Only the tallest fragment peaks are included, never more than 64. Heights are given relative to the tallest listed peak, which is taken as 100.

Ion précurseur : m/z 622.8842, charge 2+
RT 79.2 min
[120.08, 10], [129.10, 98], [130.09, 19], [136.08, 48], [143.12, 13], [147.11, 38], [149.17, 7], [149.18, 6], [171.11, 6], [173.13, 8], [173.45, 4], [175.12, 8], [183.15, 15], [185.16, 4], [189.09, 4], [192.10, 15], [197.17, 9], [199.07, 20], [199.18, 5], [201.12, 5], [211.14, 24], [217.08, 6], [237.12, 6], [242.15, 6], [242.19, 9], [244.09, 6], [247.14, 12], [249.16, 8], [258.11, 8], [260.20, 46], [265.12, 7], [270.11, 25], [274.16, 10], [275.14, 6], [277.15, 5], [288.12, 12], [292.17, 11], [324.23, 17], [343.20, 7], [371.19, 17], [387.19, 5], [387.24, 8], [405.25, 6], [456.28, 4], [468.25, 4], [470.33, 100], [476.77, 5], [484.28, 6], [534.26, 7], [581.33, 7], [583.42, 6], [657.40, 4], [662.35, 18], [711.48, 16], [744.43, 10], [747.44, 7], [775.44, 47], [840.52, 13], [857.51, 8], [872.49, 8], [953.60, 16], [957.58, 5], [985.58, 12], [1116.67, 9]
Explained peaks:
  147.11 y1
  260.20 y2
  470.33 y4
  583.42 y5
  711.48 y7
  840.52 y8
  953.60 y9
  1116.67 y10
  292.17 b2
  405.25 b3
  662.35 b6
  775.44 b7
  872.49 b8
  985.58 b9
  129.10 y1-H2O
  130.09 y1-NH3
  242.19 y2-H2O
  274.16 b2-H2O
  275.14 b2-NH3
  387.24 b3-H2O
  747.44 a7
  957.58 a9
  183.15 int(IP-CO)
  211.14 int(IP)
  242.15 int(GAI)
  249.16 int(YL-CO)
  258.11 int(EGA)
  277.15 int(YL)
  324.23 int(IPI)
  371.19 int(LEGA)
  136.08 imm Y
Peptide call: KYLEGAIPILK, probability 99%
Modifications: none | Matched intensity: 71% | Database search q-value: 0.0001 | Taxon: Fusobacterium nucleatum | Neutral mass: 1243.754 Da | Stretches of unproven order: G5-A6

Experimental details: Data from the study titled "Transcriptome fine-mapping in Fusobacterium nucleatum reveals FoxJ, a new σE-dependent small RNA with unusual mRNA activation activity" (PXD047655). Derived from Fusobacterium nucleatum subsp. nucleatum ATCC 23726. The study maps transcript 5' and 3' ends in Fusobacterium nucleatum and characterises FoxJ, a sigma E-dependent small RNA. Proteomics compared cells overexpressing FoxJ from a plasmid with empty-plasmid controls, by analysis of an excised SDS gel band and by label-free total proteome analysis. Gel band excision with in-gel trypsin digestion, or reduction/alkylation, acetone precipitation, Lys-C/trypsin digestion of total protein; nanoLC-MS/MS on Orbitrap Fusion ETD with EASY-nLC 1000; MaxQuant label-free quantification. Conditions of this sample: strain: ATCC 23726; material: cells; genome: NZ_CP028109.1. The digesting enzyme was trypsin. These are HCD spectra acquired on Orbitrap Fusion.